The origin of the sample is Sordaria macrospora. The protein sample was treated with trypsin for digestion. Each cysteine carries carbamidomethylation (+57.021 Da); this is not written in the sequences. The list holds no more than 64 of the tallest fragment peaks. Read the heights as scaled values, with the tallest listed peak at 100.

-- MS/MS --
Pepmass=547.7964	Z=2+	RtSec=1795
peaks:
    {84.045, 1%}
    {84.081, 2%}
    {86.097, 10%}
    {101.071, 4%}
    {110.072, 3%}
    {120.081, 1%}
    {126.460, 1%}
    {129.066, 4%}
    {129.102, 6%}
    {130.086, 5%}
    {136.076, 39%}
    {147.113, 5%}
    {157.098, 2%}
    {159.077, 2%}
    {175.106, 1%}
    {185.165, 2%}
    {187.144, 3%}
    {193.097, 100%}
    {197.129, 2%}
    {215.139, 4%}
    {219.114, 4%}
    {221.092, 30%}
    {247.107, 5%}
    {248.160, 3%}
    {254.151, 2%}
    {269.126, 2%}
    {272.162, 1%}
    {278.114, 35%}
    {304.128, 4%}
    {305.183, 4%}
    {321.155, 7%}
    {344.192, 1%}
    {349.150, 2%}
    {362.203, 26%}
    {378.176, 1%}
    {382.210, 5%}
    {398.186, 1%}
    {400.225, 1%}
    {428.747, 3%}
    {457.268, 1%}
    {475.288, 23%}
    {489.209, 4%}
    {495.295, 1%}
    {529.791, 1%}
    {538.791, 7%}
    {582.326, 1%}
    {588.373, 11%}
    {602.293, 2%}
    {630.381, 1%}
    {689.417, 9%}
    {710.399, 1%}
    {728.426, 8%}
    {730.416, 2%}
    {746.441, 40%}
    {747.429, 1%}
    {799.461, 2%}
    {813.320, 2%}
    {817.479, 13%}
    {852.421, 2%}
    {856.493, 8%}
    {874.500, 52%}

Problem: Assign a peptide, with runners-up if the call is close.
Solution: GYGAGTIIGGTK - 99%

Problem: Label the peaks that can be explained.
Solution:
  84.081 imm K-NH3
  86.097 imm L/I
  101.071 int. GA-CO
  129.066 int. GA
  129.102 y1-H2O
  130.086 y1-NH3
  136.076 imm Y
  147.113 y1
  159.077 int. GT
  187.144 int. TI-CO
  193.097 a2
  197.129 int. TI-H2O
  215.139 int. TI
  221.092 b2
  248.160 y2
  254.151 int. GTI-H2O
  272.162 int. GTI
  278.114 b3
  305.183 y3
  321.155 a4
  344.192 y4-H2O
  349.150 b4
  362.203 y4
  428.747 y10-H2O++
  475.288 y5
  489.209 b6-H2O
  538.791 prec-H2O++
  588.373 y6
  602.293 b7-H2O
  689.417 y7
  728.426 y8-H2O
  746.441 y8
  799.461 y9-H2O
  817.479 y9
  856.493 y10-H2O
  874.500 y10

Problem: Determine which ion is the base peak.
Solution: The peak at m/z 193.097 is the ion a2, which here means the first 2 residues (GY), charge 1+, minus CO.

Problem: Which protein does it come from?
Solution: FAD dependent oxidoreductase domain-containing protein (SMACR_02862, A0A8S8ZS38), residues 274 to 285.

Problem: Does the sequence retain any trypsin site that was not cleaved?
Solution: No, none.

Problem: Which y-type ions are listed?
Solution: y1, y2, y3, y4, y5, y6, y7, y8, y9 and y10.